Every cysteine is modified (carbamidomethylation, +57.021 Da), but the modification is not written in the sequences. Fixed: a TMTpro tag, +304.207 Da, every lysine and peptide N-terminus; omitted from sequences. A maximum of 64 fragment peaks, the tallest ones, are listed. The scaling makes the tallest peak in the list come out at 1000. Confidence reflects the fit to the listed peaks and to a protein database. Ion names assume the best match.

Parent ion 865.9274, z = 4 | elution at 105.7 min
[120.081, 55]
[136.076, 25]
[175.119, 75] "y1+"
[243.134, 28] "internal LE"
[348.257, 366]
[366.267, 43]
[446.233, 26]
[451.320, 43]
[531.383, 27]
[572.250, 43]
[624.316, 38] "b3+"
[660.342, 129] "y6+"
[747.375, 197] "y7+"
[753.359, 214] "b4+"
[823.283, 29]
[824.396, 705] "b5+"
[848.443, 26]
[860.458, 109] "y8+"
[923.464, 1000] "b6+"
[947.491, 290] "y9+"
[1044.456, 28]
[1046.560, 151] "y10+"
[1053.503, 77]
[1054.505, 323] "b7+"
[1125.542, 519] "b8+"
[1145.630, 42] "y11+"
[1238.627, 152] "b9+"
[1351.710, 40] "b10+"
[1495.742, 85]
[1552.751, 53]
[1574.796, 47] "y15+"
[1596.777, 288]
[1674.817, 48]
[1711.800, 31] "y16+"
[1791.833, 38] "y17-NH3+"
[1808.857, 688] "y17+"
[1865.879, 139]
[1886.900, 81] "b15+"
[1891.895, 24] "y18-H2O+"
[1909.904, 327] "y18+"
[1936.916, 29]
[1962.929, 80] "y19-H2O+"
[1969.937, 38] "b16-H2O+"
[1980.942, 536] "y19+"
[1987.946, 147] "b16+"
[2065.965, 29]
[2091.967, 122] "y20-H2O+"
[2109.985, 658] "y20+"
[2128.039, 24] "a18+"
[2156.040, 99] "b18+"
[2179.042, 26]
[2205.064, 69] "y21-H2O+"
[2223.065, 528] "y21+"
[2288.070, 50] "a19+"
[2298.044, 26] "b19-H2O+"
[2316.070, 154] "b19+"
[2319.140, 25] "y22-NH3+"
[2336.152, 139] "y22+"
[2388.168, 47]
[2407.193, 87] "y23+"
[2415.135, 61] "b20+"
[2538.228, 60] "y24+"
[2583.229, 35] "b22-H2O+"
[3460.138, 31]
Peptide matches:
  MGMEAVMALLEATPDTPACVVSLSGNQSVR, carrying a sodium ion in place of a proton (+21.982 Da) at an undetermined site	90%
Source protein: ATP-dependent 6-phosphofructokinase, liver type (Pfkl, P30835); Residues: 316-345; Species: Rattus norvegicus

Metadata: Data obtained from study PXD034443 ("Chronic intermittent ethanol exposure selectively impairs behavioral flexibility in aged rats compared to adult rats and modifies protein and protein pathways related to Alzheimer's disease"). The sample comes from Rattus norvegicus. The proteins had been digested by trypsin. Data were collected on Q Exactive HF.